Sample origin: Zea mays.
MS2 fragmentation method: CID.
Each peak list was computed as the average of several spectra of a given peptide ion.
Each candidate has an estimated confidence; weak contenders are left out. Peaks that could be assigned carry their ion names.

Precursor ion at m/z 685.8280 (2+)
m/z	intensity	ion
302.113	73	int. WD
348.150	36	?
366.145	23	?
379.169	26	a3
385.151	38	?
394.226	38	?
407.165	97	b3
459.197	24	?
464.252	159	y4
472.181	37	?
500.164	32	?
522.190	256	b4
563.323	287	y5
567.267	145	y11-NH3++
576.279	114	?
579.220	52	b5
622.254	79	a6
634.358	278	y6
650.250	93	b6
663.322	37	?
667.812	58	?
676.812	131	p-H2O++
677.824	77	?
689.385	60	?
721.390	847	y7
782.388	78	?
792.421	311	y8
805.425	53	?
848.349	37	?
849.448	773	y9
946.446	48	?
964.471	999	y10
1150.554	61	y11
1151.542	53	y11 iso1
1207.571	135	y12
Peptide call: YGWDGASAVAAFR, near certain
Elemental formula: C63H87N17O18
Monoisotopic mass: 1369.6415 Da
Intensity explained: 86%